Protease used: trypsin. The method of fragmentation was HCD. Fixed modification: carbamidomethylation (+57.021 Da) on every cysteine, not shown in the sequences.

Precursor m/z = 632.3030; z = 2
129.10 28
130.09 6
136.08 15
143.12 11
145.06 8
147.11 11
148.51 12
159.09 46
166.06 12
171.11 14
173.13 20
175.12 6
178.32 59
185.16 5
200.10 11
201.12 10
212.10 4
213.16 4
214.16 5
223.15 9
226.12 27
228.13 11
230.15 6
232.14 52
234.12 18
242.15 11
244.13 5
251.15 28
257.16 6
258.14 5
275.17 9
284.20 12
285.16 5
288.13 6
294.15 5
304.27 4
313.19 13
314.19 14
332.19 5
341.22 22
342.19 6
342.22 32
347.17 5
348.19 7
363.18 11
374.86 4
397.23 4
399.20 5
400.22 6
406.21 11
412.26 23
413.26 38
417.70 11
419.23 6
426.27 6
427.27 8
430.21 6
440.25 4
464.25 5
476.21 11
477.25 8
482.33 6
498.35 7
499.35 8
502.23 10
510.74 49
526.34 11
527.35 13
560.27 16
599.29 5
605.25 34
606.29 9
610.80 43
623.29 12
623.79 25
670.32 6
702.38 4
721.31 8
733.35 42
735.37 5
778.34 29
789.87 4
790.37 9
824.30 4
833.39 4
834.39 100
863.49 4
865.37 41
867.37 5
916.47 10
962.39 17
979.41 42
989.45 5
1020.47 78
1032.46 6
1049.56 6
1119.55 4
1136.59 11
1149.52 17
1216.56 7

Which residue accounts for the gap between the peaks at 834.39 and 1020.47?
Taking the difference yields 186.08, in agreement with tryptophan (W), residue mass 186.08.

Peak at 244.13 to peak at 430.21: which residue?
The spacing of 186.08 matches tryptophan (W), whose residue mass is 186.08.

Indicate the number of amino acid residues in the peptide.
It has 10 residues.

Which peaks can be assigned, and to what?
y1 +R = 175.12 | y2 +G = 232.14 | y3 +D = 347.17 | y4 +E = 476.21 | y5 +E = 605.25 | y6 +K = 733.35 | y7 +T = 834.39 | y7^2+ = 417.70 | y8 +W = 1020.47 | y8^2+ = 510.74 | y9 +V = 1119.55 | y9^2+ = 560.27 | b1 +(carb)-T = 145.06 | b2 +V = 244.13 | b3 +W = 430.21 | b8 = 1032.46 | y8-17^2+ = 502.23 | b2-18 = 226.12 | p-18^2+ = 623.29 | p-17^2+ = 623.79 | imm. W = 159.09

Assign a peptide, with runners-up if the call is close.
1) (carb)-TVWTKEEDGR [0.85]

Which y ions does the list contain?
y1, y2, y3, y4, y5, y6, y7, y8 and y9.

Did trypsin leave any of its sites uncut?
Yes; the enzyme missed 1, after K5.

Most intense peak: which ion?
The peak at m/z 834.39 comes from y7, that is, the last 7 residues (TKEEDGR), charge 1+.